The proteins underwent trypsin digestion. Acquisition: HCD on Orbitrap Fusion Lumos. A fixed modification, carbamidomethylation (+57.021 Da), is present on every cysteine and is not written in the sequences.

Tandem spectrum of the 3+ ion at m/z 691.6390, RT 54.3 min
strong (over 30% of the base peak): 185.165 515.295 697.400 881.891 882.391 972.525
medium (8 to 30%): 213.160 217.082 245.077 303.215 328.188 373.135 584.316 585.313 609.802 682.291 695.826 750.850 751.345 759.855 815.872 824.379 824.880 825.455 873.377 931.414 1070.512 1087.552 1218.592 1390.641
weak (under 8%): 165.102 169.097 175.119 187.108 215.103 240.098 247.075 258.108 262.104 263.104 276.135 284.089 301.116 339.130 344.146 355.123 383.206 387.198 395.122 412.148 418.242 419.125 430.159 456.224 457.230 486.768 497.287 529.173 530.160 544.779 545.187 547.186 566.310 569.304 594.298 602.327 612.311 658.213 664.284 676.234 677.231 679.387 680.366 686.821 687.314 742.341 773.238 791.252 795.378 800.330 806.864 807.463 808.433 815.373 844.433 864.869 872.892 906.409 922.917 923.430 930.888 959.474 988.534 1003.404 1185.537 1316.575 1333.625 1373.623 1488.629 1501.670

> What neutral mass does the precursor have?
Neutral mass: 2071.895 Da; formula: (m/z − 1.00728) × 3.

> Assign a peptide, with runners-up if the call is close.
IVDEQGDMDFQIS[Phospho]PDRK (prob. 99%)

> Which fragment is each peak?
185.165  a2
187.108  internal VD-28
213.160  b2
215.103  internal VD
217.082  internal DE-28
240.098  internal EQ-18
245.077  internal DE
247.075  internal DM
258.108  internal EQ
263.104  internal DF
276.135  internal FQ
301.116  internal QGD
303.215  y2
328.188  b3
344.146  internal VDE
355.123  internal DEQ-18
373.135  internal DEQ
418.242  y3
419.125  internal GDMD
430.159  internal DEQG
457.230  b4
486.768  y8-98^2
497.287  y4-18
515.295  y4
584.316  y5-98
609.802  y10-98^2
664.284  y5-18
682.291  y5
695.826  y12-98^2
697.400  y6-98
759.855  y13-98^2
795.378  y6
800.330  y13-17^2
824.379  y14-98^2
824.880  y14-98^2+i
825.455  y7-98
881.891  y15-98^2
882.391  y15-98^2+i
906.409  y7-17
923.430  y7
930.888  y15^2
972.525  y8-98
1003.404  b9
1070.512  y8
1087.552  y9-98
1185.537  y9
1218.592  y10-98
1316.575  y10
1333.625  y11-98
1390.641  y12-98
1488.629  y12

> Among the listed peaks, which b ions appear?
b2, b3, b4 and b9.

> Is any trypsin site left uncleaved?
Yes, 1; the enzyme did not cut after R16.

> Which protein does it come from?
Ankyrin-2 (Ank2, Q8C8R3), residues 2078 to 2094.